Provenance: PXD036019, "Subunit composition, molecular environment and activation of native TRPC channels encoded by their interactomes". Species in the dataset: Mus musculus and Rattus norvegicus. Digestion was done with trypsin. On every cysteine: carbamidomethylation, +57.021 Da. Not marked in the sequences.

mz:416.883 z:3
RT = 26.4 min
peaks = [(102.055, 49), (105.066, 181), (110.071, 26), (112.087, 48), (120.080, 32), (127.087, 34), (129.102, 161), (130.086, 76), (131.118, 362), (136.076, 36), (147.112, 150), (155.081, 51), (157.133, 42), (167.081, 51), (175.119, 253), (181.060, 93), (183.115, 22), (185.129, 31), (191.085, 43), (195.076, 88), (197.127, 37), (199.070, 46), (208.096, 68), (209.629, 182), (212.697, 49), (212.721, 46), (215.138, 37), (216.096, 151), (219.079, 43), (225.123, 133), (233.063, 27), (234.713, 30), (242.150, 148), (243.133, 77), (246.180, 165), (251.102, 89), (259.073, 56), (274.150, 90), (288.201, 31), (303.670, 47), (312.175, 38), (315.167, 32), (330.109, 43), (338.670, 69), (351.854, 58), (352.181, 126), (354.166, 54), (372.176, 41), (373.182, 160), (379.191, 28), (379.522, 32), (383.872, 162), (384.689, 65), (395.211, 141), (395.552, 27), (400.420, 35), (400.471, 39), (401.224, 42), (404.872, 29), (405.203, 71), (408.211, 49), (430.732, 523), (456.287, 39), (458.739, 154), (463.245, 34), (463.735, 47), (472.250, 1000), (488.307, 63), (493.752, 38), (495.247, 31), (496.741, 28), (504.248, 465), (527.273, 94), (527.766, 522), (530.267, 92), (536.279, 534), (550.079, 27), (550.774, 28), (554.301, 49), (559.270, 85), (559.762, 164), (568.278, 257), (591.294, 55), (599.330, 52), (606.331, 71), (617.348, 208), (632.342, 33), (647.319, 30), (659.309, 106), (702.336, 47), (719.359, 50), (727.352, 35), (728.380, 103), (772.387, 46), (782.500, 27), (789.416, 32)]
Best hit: LQM(+15.99)ALEESRR (confidence 99%)
Chemical formula: C50H89N17O18S
Matched intensity: 49%
Bond coverage: 8 of 9
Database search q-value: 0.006
Measured neutral mass: 1247.627 Da
Residues whose order the peaks leave open: S8-R9
Explained peaks: 102.055 immonium E, 112.087 immonium R-17, 175.119 y1, 209.629 y3^2, 225.123 b2-17, 242.150 b2, 274.150 y4^2, 338.670 y5^2, 354.166 LEE-18 internal, 372.176 LEE internal, 373.182 ESR internal, 379.191 y9^3, 379.522 y9^3 13C, 395.211 y6^2, 395.552 parent-64^3, 401.224 y3-17, 430.732 y7^2, 472.250 y8-64^2, 495.247 y8-18^2, 504.248 y8^2, 530.267 y4-17, 536.279 y9-64^2, 559.270 y9-18^2, 559.762 y9-17^2, 568.278 y9^2, 659.309 y5-17, 772.387 y6-17, 789.416 y6